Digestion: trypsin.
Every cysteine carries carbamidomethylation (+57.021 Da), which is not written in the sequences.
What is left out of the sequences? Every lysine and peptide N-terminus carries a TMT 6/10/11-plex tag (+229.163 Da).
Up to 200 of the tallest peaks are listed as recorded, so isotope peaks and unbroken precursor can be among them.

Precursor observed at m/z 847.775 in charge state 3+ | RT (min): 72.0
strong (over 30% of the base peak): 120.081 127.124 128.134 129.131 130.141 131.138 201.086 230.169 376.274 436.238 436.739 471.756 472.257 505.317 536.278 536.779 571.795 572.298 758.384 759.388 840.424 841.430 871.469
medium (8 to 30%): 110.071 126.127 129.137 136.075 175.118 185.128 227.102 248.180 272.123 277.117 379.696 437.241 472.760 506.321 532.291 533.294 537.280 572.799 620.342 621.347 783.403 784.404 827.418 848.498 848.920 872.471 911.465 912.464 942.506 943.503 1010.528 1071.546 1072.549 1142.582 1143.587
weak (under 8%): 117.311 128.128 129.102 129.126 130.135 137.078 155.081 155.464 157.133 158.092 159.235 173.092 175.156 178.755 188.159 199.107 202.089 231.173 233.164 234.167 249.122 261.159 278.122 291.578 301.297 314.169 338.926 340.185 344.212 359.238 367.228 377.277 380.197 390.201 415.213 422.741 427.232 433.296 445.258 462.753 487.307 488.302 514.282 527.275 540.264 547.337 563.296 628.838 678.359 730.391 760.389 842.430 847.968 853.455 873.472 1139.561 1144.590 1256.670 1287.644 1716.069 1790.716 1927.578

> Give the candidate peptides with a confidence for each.
NTSPEIAEAIFEVAGYDEK
Conf.: almost certain, 99%

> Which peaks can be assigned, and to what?
376.274 y1 | 505.317 y2 | 620.342 y3 | 783.403 y4 | 840.424 y5 | 911.465 y6 | 1010.528 y7 | 1139.561 y8 | 344.212 b1 | 445.258 b2 | 532.291 b3 | 758.384 b5 | 871.469 b6 | 942.506 b7 | 1071.546 b8 | 1142.582 b9 | 487.307 y2-H2O | 827.418 y13-NH3++ | 514.282 b3-H2O | 853.455 b6-H2O | 730.391 a5 | 157.133 internal IA-CO | 173.092 internal AE-CO | 185.128 internal IA | 199.107 internal PE-CO | 201.086 internal AE | 227.102 internal PE | 233.164 internal IF-CO | 249.122 internal FE-CO | 261.159 internal IF | 272.123 internal AEA | 277.117 internal FE | 314.169 internal EIA | 340.185 internal PEI | 390.201 internal IFE | 540.264 internal PEIAE | 120.081 immonium F | 136.075 immonium Y | 230.169 intact tag | 126.127 reporter | 127.124 reporter | 128.128 reporter | 128.134 reporter | 129.126 reporter | 129.131 reporter | 129.137 reporter | 130.135 reporter | 130.141 reporter | 131.138 reporter | 202.089 internal AE iso1 | 231.173 intact tag iso1 | 278.122 internal FE iso1 | 377.277 y1 iso1 | 506.321 y2 iso1 | 533.294 b3 iso1 | 621.347 y3 iso1 | 759.388 b5 iso1 | 760.389 b5 iso2 | 784.404 y4 iso1 | 841.430 y5 iso1 | 842.430 y5 iso2 | 872.471 b6 iso1 | 873.472 b6 iso2 | 912.464 y6 iso1 | 943.503 b7 iso1 | 1072.549 b8 iso1 | 1143.587 b9 iso1 | 1144.590 b9 iso2

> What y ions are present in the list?
y1, y2, y3, y4, y5, y6, y7 and y8.